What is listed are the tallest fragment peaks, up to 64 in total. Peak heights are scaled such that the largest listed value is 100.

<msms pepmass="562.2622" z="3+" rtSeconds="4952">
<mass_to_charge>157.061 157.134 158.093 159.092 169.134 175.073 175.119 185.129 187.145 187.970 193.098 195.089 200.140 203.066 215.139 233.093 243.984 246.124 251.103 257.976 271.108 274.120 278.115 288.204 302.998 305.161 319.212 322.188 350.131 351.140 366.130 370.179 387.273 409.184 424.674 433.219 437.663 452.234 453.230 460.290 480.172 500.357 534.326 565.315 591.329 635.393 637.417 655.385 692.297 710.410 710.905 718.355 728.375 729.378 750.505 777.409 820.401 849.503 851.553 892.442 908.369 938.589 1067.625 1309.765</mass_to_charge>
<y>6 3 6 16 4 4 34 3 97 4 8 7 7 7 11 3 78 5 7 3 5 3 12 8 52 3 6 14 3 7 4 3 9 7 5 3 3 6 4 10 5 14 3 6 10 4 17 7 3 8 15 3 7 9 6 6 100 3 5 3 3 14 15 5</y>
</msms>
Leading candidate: GHVDPGETDWMTALR [99%]
Modified residues: none; Formula: C72H109N21O24S; Calculated monoisotopic mass: 1683.7675 Da; Explained intensity: 15%; Backbone bonds with an ion: 9 of 14; Protein: Bis(5'-nucleosyl)-tetraphosphatase [asymmetrical] (101741900, A0A8R2GAF3); Protein's organism: Bombyx mori; Observed mass: 1683.765 Da; Residues whose order the peaks leave open: G1-H2, V3-D4, P5-E7, T12-A13
Annotated peaks:
175.12 → y1
288.20 → y2
460.29 → y4
591.33 → y5
777.41 → y6
892.44 → y7
195.09 → b2
409.18 → b4
692.30 → b7
908.37 → b9
158.09 → y1-NH3
159.09 → imm W

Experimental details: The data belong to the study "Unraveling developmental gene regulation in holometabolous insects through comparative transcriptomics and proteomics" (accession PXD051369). Taxon: Bombyx mori. Recorded for this sample: material: whole animal; time: pupa, day 3 post-pupation; stage: pupa. Protein cleavage by trypsin. Run on Orbitrap Exploris 480, fragmented with HCD.